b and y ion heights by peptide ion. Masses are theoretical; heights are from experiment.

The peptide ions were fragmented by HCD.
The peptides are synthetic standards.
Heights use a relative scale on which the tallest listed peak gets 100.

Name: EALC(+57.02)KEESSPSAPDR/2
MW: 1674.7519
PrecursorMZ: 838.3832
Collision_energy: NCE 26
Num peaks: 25
175.119 44 y1
201.087 19 b2
314.171 14 b3
387.199 83 y3
458.236 14 y4
474.202 24 b4
545.268 4 y5
601.786 19 y11^2
602.297 23 b5
642.321 89 y6
681.801 85 y12^2
729.353 45 y7
731.339 31 b6
738.343 82 y13^2
773.862 38 y14^2
816.385 79 y8
860.382 35 b7
945.427 66 y9
947.414 14 b8
1034.446 33 b9
1074.470 100 y10
1202.565 47 y11
1289.568 21 b12
1362.595 17 y12
1501.647 12 b14

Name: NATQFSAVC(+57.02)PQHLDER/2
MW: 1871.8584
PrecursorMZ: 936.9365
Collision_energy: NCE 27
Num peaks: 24
175.119 12 y1
186.087 26 b2
287.135 12 b3
304.162 65 y2
415.194 17 b4
419.188 19 y3
532.273 16 y4
562.262 18 b5
669.331 18 y5
720.331 10 b7
729.843 8 y12^2
785.359 18 b14^2
819.400 14 b8
844.396 31 y14^2
894.443 88 y7
979.430 12 b9
1054.474 100 y8
1153.542 39 y9
1224.579 34 y10
1311.611 61 y11
1341.600 9 b12
1458.679 26 y12
1569.711 23 b14
1586.738 7 y13

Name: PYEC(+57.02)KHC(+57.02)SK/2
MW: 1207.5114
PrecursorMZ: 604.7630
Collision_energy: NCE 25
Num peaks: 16
147.113 37 y1
234.145 31 y2
261.123 52 b2
390.166 27 b3
394.175 30 y3
410.184 25 y6^2
488.194 20 b7^2
531.234 72 y4
550.197 25 b4
556.237 87 y8^2
659.329 28 y5
678.292 47 b5
819.360 48 y6
948.403 100 y7
1062.413 23 b8
1111.466 31 y8

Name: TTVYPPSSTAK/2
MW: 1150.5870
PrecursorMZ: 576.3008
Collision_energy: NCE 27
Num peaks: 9
203.103 15 b2
302.171 15 b3
344.187 19 y7^2
425.719 4 y8^2
465.234 4 b4
590.314 9 y6
687.367 100 y7
850.430 47 y8
949.499 20 y9

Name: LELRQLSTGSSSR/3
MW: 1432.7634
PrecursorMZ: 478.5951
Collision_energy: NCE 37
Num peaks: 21
175.119 23 y1
243.134 27 b2
256.663 1 b4^2
262.151 9 y2
320.692 5 b5^2
349.183 17 y3
356.218 1 b3
436.215 27 y4
493.237 86 y5
512.319 25 b4
539.784 11 y10^2
594.284 68 y6
596.326 100 y11^2
640.378 45 b5
660.847 58 y12^2
681.316 49 y7
753.462 13 b6
794.400 9 y8
840.494 6 b7
922.459 10 y9
998.563 2 b9

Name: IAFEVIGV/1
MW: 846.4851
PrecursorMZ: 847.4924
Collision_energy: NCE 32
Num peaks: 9
175.108 2 y2
185.128 22 b2
288.192 9 y3
332.197 34 b3
387.260 3 y4
461.239 100 b4
560.308 71 b5
673.392 6 b6
730.413 3 b7

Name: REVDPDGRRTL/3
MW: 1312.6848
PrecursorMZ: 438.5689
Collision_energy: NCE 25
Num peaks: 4
301.690 55 y5^2
407.730 100 y7^2
500.246 57 b4
712.326 20 b6

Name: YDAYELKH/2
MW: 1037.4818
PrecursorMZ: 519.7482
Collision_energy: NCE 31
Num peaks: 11
156.077 78 y1
279.098 100 b2
284.172 26 y2
350.135 41 b3
380.703 15 y6^2
397.256 18 y3
438.217 13 y7^2
526.298 23 y4
689.362 31 y5
760.399 61 y6
875.426 46 y7

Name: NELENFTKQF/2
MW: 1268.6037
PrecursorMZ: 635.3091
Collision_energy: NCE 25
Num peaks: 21
166.086 24 y1
244.093 100 b2
294.145 30 y2
357.177 55 b3
422.240 25 y3
486.219 18 b4
488.740 4 b8^2
513.766 6 y8^2
523.287 22 y4
552.770 16 b9^2
578.288 2 y9^2
600.262 7 b5
670.356 13 y5
747.331 14 b6
784.399 28 y6
848.378 10 b7
913.441 37 y7
976.473 12 b8
1026.526 40 y8
1104.532 11 b9
1155.568 1 y9

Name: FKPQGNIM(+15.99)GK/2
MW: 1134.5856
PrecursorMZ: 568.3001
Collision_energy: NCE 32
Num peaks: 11
147.113 1 y1
204.134 5 y2
276.171 30 b2
351.170 6 y3
430.718 90 y8^2
464.254 2 y4
494.766 10 y9^2
578.297 1 y5
635.318 19 y6
763.377 8 y7
860.429 100 y8

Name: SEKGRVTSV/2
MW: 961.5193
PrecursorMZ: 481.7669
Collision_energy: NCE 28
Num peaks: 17
118.086 8 y1
205.118 22 y2
217.082 31 b2
279.653 1 b5^2
306.166 2 y3
373.730 100 y7^2
379.711 21 b7^2
423.227 24 b8^2
438.251 15 y8^2
558.299 5 b5
561.336 4 y5
618.357 93 y6
657.368 9 b6
746.452 90 y7
758.416 15 b7
845.448 7 b8
875.495 3 y8